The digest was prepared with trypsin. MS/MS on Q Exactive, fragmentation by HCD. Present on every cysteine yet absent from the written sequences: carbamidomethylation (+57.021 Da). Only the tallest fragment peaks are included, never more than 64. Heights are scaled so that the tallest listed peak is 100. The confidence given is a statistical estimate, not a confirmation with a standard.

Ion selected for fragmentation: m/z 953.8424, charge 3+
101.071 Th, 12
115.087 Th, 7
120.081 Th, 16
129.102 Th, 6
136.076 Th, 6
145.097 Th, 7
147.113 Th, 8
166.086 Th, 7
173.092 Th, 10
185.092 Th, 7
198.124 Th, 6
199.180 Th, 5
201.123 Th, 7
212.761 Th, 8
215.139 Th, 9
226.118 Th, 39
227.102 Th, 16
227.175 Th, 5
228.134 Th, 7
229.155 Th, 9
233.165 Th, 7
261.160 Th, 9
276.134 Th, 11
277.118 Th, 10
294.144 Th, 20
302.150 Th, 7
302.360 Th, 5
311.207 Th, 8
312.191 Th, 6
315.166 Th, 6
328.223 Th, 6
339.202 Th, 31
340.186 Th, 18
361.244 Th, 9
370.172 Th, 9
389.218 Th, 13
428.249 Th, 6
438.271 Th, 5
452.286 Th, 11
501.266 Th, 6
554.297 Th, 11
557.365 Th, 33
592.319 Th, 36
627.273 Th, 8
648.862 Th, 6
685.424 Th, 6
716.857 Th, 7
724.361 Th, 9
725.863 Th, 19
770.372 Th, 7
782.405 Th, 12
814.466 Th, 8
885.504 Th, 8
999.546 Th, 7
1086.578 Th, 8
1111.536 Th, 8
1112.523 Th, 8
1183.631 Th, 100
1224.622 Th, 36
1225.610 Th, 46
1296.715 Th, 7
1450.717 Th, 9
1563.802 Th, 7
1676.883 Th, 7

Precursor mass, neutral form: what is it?
From (m/z − 1.00728) × 3 we get 2858.505 Da.

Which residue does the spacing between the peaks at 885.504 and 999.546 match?
Subtraction gives 114.042, which matches the residue mass of asparagine (N) (114.043).

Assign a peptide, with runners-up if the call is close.
TASQLTSDGHLLPQ(deam)IIPSNAEQPVTLK - 85% or something unlisted - 15%

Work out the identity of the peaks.
101.071 = imm(Q); 129.102 = y1-18; 145.097 = a2; 147.113 = y1; 173.092 = b2; 185.092 = int PS; 198.124 = int QP-28; 199.180 = int LL-28; 201.123 = int VT; 215.139 = int LT; 226.118 = int QP; 227.102 = int PQ(deam); 227.175 = int LL; 340.186 = int LPQ(deam); 361.244 = y3; 370.172 = b4-18; 501.266 = b5; 557.365 = y5; 592.319 = y11^2+; 627.273 = int PSNAEQ; 648.862 = y12^2+; 685.424 = y6; 716.857 = b14-18^2+; 725.863 = b14^2+; 782.405 = b15^2+; 814.466 = y7; 885.504 = y8; 999.546 = y9; 1086.578 = y10; 1111.536 = b11; 1183.631 = y11; 1224.622 = b12; 1296.715 = y12; 1450.717 = b14; 1563.802 = b15; 1676.883 = b16